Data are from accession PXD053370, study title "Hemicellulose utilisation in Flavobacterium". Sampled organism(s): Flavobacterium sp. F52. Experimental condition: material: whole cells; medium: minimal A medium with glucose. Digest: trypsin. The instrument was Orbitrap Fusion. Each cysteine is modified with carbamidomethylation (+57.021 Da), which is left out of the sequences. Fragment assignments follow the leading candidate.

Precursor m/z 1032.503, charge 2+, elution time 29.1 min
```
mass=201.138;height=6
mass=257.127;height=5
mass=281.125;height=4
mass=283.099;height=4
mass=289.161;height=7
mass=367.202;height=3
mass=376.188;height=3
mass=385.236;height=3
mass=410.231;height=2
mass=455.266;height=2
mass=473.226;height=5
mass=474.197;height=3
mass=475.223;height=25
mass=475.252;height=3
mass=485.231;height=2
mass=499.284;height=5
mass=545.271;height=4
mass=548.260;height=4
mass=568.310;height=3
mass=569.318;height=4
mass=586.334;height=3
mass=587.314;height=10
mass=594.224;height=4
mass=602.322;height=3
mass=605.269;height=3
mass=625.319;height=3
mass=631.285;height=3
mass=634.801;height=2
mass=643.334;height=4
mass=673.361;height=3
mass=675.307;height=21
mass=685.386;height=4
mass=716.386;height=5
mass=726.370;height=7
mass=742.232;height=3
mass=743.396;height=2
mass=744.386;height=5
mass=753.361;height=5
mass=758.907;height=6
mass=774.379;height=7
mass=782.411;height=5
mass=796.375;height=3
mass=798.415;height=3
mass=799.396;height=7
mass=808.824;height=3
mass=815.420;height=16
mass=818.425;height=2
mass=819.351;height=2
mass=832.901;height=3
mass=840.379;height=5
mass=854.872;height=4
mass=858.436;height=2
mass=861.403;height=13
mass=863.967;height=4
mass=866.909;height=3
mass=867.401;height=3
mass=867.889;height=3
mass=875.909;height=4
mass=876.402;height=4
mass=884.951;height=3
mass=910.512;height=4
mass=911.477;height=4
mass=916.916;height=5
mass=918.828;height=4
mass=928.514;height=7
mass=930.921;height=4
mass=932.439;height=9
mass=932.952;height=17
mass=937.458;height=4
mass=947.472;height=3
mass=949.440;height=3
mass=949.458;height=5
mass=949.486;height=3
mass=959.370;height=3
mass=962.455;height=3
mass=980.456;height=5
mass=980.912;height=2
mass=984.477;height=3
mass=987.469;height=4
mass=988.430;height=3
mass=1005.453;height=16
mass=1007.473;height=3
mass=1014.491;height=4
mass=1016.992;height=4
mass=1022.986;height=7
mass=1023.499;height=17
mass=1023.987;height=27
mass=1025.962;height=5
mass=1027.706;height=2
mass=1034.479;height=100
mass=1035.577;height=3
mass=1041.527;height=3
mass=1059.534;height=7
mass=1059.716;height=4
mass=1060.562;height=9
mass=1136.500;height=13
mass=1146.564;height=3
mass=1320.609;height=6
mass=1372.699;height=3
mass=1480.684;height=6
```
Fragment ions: 289.161 [y2]; 475.223 [y4]; 675.307 [y6]; 774.379 [y7]; 861.403 [y8]; 1005.453 [y10]; 1136.500 [y11]; 1320.609 [y13]; 840.379 [y17++]; 875.909 [y18++]; 932.439 [y19++]; 385.236 [b4]; 499.284 [b5]; 643.334 [b7]; 744.386 [b8]; 815.420 [b9]; 928.514 [b10]; 1059.534 [b11]; 988.430 [y10-NH3]; 866.909 [y18-H2O++]; 867.401 [y18-NH3++]; 568.310 [b6-H2O]; 625.319 [b7-H2O]; 726.370 [b8-H2O]; 910.512 [b10-H2O]; 911.477 [b10-NH3]; 1041.527 [b11-H2O]; 716.386 [a8]; 1023.499 [precursor-H2O++]; 1023.987 [precursor-NH3++]
ID: TVLANSGTAIMGSSVAEGENR (99%)
PTMs: none; Formula: C83H142N26O33S